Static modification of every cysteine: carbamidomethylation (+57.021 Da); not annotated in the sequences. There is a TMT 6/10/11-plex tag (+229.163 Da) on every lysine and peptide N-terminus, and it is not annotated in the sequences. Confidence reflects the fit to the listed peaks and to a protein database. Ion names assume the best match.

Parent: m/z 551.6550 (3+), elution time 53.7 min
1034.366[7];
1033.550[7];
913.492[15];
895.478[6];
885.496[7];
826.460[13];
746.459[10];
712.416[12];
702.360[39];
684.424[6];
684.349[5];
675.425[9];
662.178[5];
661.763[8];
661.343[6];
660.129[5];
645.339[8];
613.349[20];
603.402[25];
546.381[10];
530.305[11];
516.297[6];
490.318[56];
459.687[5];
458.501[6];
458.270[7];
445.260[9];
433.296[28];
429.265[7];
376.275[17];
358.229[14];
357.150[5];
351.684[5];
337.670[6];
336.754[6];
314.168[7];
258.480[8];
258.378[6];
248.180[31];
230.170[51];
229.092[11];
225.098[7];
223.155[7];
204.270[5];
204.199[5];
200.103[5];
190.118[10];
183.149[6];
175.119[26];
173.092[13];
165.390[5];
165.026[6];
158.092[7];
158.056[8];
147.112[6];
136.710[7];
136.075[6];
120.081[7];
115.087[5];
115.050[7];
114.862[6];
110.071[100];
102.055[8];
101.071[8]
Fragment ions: y1 (376.275), y2 (433.296), y3 (490.318), y4 (603.402), b1 (358.229), b2 (445.260), b4 (613.349), b5 (712.416), b6 (826.460), b7 (913.492), b7-H2O (895.478), a5 (684.424), a7 (885.496), imm(Q) (101.071), imm(H) (110.071), intact tag (230.170)
Best hit: QSPAVNSHIGGK
Match probability: 99%
Not ruled out: none in contention
Monoisotopic mass: 1651.9411 Da
Intensity explained: 49%
Bonds covered: 10 of 11
Taxon: Mus musculus
Measured neutral mass: 1651.943 Da
Order taken from the database: P3-A4

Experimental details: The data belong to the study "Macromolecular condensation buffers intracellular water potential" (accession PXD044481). Sample source (organism): Mus musculus. Sample conditions: material: primary lung fibroblasts; tmt channels: control, hypoosmotic, hyperosmotic, low temperature, high temperature (duplicates) mixed in one run. Digest: trypsin. Spectra were recorded on Q Exactive using HCD fragmentation.